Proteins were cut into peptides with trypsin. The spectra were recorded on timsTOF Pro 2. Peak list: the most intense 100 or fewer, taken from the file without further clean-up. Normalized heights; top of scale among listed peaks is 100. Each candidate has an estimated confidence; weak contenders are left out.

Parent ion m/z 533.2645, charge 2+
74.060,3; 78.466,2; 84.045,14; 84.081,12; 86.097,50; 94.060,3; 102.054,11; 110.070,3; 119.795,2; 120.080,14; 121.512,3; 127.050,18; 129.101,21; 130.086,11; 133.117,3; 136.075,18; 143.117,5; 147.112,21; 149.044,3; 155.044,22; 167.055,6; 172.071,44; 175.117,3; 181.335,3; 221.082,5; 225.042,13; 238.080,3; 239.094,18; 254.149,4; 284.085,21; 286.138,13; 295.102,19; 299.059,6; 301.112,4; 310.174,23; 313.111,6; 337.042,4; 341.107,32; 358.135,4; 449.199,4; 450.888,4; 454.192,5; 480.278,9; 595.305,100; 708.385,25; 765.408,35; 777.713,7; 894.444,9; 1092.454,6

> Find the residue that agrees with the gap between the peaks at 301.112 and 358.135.
Taking the difference yields 57.023, in agreement with glycine (G), residue mass 57.021.

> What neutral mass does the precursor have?
A neutral mass of 1064.514 Da follows from (m/z − 1.00728) × 2.

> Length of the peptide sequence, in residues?
Number of residues: 10.

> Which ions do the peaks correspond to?
84.045: immonium E-H2O
84.081: immonium K-NH3
86.097: immonium L/I
102.054: immonium E
129.101: y1-H2O
130.086: y1-NH3
136.075: immonium Y
147.112: y1
155.044: b2-NH3
172.071: b2
284.085: b3-NH3
286.138: internal GIN[+0.9840]
301.112: b3
310.174: y2
341.107: b4-NH3
358.135: b4
449.199: internal N[+0.9840]GLY
454.192: b5-NH3
480.278: y4
595.305: y5
708.385: y6
765.408: y7
894.444: y8

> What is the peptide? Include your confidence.
#1 GNEGIN[+0.9840]GLYK (confidence 99%)